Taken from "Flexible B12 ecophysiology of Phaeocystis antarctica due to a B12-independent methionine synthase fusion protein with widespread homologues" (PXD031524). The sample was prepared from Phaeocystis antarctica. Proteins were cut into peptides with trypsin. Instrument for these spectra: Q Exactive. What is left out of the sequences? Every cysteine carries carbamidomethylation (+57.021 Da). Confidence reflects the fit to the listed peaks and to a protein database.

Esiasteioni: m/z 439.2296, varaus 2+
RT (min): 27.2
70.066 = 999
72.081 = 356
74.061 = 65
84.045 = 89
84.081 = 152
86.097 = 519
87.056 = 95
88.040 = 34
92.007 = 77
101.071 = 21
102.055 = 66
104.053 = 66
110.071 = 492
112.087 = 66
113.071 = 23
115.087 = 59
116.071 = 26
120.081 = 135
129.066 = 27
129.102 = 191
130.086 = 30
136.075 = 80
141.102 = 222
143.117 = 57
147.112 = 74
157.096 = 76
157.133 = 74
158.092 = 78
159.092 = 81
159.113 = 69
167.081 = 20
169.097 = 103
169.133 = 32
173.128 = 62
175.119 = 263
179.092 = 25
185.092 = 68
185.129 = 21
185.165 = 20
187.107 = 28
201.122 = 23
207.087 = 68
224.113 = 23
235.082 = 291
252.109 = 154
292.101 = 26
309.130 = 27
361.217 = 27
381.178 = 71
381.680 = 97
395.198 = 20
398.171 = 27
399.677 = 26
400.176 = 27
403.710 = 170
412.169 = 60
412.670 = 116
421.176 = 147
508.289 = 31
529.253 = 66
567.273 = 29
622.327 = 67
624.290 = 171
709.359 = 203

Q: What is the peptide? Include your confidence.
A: {"APSNFSVR": 0.99}

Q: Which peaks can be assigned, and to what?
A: 175.12 (y1), 361.22 (y3), 508.29 (y4), 622.33 (y5), 709.36 (y6), 403.71 (y7 2+), 169.10 (b2), 158.09 (y1-NH3), 395.20 (y7-NH3 2+), 141.10 (a2), 70.07 (Imm-P), 72.08 (Imm-V), 87.06 (Imm-N), 112.09 (Imm-R-NH3), 120.08 (Imm-F)

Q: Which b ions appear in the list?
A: b2.

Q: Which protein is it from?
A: Small ribosomal subunit protein eS1 (PANT1444_LOCUS15629, A0A7S0HQA3), residues 34 to 41.

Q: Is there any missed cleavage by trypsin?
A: No missed cleavages.

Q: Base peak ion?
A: Ion: Imm-P. m/z: 70.066. Corresponds to the immonium ion of proline.